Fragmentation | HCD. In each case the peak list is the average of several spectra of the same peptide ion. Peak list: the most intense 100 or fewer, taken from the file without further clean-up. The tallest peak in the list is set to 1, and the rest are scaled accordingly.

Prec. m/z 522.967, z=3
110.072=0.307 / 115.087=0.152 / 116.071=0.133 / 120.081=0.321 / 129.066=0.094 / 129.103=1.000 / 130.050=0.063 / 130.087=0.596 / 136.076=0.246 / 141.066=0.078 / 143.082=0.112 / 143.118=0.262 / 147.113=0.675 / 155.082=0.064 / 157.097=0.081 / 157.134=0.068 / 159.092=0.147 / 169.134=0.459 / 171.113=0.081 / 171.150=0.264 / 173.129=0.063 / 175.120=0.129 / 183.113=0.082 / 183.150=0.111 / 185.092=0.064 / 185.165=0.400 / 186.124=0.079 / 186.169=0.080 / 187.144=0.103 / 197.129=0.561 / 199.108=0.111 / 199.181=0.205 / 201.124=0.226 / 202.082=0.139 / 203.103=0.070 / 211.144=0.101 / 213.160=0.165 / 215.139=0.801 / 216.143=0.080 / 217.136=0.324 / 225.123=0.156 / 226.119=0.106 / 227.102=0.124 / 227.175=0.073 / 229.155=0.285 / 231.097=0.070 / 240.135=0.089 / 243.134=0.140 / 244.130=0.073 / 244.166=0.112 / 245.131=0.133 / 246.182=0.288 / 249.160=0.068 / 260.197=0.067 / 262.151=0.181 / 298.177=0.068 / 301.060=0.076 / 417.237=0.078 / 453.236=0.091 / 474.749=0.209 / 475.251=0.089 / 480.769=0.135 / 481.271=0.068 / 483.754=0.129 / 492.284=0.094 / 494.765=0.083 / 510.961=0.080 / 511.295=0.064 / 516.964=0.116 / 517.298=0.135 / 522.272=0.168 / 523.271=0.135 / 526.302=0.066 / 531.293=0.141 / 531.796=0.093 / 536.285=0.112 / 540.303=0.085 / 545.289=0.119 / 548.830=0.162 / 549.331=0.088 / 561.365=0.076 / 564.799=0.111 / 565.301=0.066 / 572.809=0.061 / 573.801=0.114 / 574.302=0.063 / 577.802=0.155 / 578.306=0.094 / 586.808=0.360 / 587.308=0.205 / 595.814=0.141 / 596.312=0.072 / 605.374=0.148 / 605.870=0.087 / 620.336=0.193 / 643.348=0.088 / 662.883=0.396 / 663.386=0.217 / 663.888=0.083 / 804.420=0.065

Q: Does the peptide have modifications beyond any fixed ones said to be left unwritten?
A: No, nothing to report.

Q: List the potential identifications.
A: ELDLIREHTTIVK, probability 0.99

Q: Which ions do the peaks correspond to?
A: 110.072 (H immonium); 129.103 (y1-H2O); 130.087 (y1-NH3); 147.113 (y1); 215.139 (a2); 216.143 (a2 isotope); 225.123 (b2-H2O); 229.155 (y2-NH3); 243.134 (b2); 246.182 (y2); 453.236 (b4-H2O); 492.284 (y8^2+); 494.765 (b8-H2O^2+); 516.964 (prec-H2O^3+); 517.298 (prec-NH3^3+); 545.289 (b9-H2O^2+); 548.830 (y9^2+); 549.331 (y9^2+ isotope); 561.365 (y5); 595.814 (b10-H2O^2+); 596.312 (b10-H2O^2+ isotope); 605.374 (y10^2+); 605.870 (y10^2+ isotope); 662.883 (y11^2+); 663.386 (y11^2+ isotope); 663.888 (y11^2+ 2nd isotope)

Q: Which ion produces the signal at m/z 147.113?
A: The annotation at m/z 147.113 is y1, which stands for the last residue (K), charge 1+.

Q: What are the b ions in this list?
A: b2.